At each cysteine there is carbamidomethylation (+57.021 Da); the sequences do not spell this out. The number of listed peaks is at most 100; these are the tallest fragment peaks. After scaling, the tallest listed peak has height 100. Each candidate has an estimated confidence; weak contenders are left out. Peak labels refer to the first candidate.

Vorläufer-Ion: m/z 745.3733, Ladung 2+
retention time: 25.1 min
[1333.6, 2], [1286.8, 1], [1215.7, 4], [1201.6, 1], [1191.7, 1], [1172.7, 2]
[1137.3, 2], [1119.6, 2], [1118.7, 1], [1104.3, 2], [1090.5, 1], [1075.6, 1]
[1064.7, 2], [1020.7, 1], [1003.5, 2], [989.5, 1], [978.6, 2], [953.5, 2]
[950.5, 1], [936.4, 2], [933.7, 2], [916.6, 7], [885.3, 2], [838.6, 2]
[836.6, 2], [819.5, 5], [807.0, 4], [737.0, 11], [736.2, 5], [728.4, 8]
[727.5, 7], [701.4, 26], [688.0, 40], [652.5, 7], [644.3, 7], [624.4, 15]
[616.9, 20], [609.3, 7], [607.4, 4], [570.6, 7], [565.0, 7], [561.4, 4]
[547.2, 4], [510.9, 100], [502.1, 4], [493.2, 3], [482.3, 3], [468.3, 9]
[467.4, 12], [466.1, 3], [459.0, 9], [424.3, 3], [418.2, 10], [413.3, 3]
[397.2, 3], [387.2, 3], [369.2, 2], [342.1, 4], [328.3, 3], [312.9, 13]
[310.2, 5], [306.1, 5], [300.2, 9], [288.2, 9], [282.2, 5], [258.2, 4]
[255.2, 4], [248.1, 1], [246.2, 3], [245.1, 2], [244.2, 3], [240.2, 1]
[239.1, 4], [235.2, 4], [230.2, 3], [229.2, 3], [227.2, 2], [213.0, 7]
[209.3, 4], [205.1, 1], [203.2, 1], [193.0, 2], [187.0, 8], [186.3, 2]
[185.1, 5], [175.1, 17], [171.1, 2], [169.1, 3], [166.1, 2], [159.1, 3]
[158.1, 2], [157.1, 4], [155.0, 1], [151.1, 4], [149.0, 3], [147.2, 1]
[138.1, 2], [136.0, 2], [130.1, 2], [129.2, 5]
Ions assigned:
m/z 175.1: y1 +R
m/z 624.4: y5
m/z 467.4: y8(2+) +PPD
m/z 510.9: y9(2+) +S
m/z 616.9: y11(2+) +PD
m/z 652.5: y12(2+) +A
m/z 688.0: y13(2+) +A
m/z 187.0: b2 +DA
m/z 258.2: b3 +A
m/z 157.1: y1-H2O
m/z 255.2: y2-NH3
m/z 607.4: y5-NH3
m/z 819.5: y7-NH3
m/z 916.6: y8-NH3
m/z 1215.7: y11-NH3
m/z 169.1: b2-H2O
m/z 159.1: a2
Leading candidate: DAAPDSPPDRPVPR (99%)
Precursor error: -0.0 ppm; Matched intensity: 45%; Protein: Helicase XPB/Ssl2 N-terminal domain-containing protein (MSMEI_5554, I7GFN0); Taxon: Mycolicibacterium smegmatis; Observed mass: 1488.732 Da; Order not fixed by the main ion series: P4-D5, P7-D9, R10-P13

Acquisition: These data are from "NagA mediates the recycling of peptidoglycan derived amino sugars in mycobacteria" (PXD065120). The sample was sourced from Mycolicibacterium smegmatis. Recorded for this sample: material: whole cells; medium: Middlebrook 7H9; time: mid-exponential phase (OD600 0.8); genotype: wild type. Digestion enzyme: trypsin. Acquisition was done on Orbitrap Fusion. The fragment scans are low resolution (about ±0.5 m/z).